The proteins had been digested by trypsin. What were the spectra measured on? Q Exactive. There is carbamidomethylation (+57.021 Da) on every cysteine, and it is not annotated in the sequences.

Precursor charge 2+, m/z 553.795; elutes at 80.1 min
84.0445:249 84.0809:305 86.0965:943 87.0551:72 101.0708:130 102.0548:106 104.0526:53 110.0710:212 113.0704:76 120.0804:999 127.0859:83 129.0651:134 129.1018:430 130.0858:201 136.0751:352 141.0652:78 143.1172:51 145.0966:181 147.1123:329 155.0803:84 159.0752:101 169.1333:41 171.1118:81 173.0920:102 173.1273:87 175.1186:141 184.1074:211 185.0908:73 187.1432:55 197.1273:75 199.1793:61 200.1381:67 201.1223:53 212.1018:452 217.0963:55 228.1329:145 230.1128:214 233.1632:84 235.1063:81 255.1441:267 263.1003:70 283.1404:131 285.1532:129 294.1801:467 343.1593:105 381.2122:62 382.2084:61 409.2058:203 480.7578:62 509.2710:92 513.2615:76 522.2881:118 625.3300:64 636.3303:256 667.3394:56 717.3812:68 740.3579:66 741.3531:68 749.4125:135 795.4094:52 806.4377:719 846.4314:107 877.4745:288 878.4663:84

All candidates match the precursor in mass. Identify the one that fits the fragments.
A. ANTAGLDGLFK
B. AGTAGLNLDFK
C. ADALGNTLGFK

B - AGTAGLNLDFK. The number of matched b and y ions is 3 for A, 10 for B and 2 for C.

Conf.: 0.99
Peak identities: 84.0809 Imm-K-NH3, 86.0965 Imm-L/I, 87.0551 Imm-N, 101.0708 a2, 120.0804 Imm-F, 129.0651 b2, 129.1018 y1-H2O, 130.0858 y1-NH3, 141.0652 internal GT-H2O, 143.1172 internal GL-CO, 145.0966 internal TA-CO, 147.1123 y1, 155.0803 internal TA-H2O, 159.0752 internal GT, 171.1118 internal GL, 173.0920 internal TA, 200.1381 internal LN-CO, 212.1018 b3-H2O, 228.1329 internal LN, 230.1128 b3, 235.1063 internal DF-CO, 263.1003 internal DF, 283.1404 b4-H2O, 285.1532 internal GLN, 294.1801 y2, 343.1593 internal NLD, 409.2058 y3, 480.7578 y9-H2O 2+, 509.2710 y10-H2O 2+, 522.2881 y4, 636.3303 y5, 749.4125 y6, 806.4377 y7, 877.4745 y8